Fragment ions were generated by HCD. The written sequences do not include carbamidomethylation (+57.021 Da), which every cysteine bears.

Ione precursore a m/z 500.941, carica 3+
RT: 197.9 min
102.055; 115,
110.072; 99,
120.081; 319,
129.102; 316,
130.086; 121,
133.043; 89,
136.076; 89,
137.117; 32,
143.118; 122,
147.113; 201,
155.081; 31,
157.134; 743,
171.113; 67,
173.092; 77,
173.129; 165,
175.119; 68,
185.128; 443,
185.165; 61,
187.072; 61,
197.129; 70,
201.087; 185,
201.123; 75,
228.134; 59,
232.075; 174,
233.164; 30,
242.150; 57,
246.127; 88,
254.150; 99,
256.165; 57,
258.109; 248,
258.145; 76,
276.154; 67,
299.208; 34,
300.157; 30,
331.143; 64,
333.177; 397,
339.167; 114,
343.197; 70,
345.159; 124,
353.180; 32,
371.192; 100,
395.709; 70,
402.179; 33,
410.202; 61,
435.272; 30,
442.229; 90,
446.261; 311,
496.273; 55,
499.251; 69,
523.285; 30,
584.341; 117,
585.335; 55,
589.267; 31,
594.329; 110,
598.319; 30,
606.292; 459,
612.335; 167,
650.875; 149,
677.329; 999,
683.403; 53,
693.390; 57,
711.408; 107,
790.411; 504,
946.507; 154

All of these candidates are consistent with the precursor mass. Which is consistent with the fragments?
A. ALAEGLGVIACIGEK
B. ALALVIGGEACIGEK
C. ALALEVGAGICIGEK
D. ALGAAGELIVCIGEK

Best fit: A

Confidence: 99%
Assignments: 102.055 [E immonium], 129.102 [y1-H2O], 130.086 [y1-NH3], 133.043 [C(cam) immonium], 143.118 [int(GL-CO)], 147.113 [y1], 157.134 [a2], 171.113 [int(GL)], 173.092 [int(AE-CO)], 185.128 [b2], 187.072 [int(EG)], 201.087 [int(AE)], 228.134 [int(GLG)], 232.075 [int(AC)], 256.165 [b3], 258.109 [int(AEG)], 258.145 [y2-H2O], 276.154 [y2], 300.157 [int(EGL)], 331.143 [int(CIG)], 333.177 [y3], 339.167 [y6²⁺], 345.159 [int(IAC)], 371.192 [int(LAEG)], 395.709 [y7²⁺], 402.179 [int(ACIG)], 442.229 [b5], 446.261 [y4], 584.341 [a7], 589.267 [y5-NH3], 594.329 [b7-H2O], 606.292 [y5], 612.335 [b7], 677.329 [y6], 693.390 [b8-H2O], 711.408 [b8], 790.411 [y7], 946.507 [y9]